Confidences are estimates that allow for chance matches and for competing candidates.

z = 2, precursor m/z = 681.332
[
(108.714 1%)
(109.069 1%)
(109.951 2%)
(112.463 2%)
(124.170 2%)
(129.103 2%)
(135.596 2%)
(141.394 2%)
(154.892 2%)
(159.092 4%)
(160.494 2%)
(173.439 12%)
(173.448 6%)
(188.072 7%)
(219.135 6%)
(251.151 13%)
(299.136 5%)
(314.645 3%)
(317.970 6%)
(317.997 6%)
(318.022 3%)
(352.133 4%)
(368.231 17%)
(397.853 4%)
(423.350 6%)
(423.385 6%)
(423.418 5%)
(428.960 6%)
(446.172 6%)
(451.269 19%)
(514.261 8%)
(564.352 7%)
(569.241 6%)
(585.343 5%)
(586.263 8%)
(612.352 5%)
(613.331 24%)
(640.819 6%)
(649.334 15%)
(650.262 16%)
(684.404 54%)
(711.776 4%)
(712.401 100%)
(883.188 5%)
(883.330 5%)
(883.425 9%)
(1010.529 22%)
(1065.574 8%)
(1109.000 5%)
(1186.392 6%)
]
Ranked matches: {"REVEVVPSNM(ox)W": "90%"}
Modified residues: oxidation on M10 | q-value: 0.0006 | Protein match: Golgi reassembly-stacking protein 1 (GORASP1, Q9BQQ3) | Position in protein: 80-90
Annotated peaks:
159.092 → Imm-W
299.136 → internal PSN
352.133 → y2
446.172 → internal PSNM(ox)
514.261 → b4
586.263 → y5-CH4SO
613.331 → b5
649.334 → prec-CH4SO^2
650.262 → y5
684.404 → a6
712.401 → b6
1010.529 → b9

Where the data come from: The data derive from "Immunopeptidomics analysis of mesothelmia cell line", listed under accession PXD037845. Organism(s): Homo sapiens. Measurement was carried out with no protease digestion. Instrument used: Orbitrap Fusion.